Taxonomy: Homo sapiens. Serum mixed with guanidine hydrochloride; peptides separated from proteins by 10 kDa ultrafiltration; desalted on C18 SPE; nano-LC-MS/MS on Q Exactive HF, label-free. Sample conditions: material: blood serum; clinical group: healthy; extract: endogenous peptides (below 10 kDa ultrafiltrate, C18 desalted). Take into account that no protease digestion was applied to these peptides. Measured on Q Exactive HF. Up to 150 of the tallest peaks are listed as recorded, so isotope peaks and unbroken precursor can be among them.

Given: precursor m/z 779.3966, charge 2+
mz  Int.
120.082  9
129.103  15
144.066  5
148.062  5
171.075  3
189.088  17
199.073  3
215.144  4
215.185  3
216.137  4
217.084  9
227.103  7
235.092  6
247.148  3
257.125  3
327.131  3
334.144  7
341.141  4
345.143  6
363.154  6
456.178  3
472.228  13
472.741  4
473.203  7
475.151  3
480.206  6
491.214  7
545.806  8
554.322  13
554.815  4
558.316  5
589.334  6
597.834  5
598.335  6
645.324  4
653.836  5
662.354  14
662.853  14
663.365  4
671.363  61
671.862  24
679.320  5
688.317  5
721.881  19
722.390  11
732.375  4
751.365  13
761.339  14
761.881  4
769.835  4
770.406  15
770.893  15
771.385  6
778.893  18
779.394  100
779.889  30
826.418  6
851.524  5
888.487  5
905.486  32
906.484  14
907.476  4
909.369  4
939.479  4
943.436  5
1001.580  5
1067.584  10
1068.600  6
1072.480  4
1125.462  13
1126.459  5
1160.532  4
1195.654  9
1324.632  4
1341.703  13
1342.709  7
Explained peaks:
* 148.062 = y1 +E
* 235.092 = y2 +S
* 363.154 = y3 +Q
* 491.214 = y4 +Q
* 732.375 = y6 +LK
* 888.487 = y7 +R
* 1001.580 = y8 +L
* 558.316 = y9++ +N
* 1341.703 = y11 +PE
* 671.363 = y11++
* 721.881 = y12++ +T
* 217.084 = b2 +DT
* 826.418 = b7
* 939.479 = b8 +L
* 1067.584 = b9 +K
* 1195.654 = b10 +Q
* 598.335 = b10++
* 662.354 = b11++ +Q
* 345.143 = y3-H2O
* 473.203 = y4-H2O
* 662.853 = y11-NH3++
* 199.073 = b2-H2O
* 589.334 = b10-H2O++
* 653.836 = b11-NH3++
* 189.088 = a2
* 770.406 = prec-H2O++
* 770.893 = prec-NH3++
* 227.103 = int PE
* 257.125 = int QQ
* 671.862 = y11++ isotope
* 722.390 = y12++ isotope
* 1342.709 = y11 isotope
Assignment: DTPENLRLKQQSE
How sure: 99%
Competing matches: -
Modifications: none | Molecular formula: C64H108N20O25 | Matched intensity: 44% | Bond coverage: 11 of 12 | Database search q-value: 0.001 | Protein: LIM and SH3 domain protein 1 (LASP1, Q14847) | Protein's organism: Homo sapiens | Observed mass: 1556.779 Da | Order taken from the database: P3-E4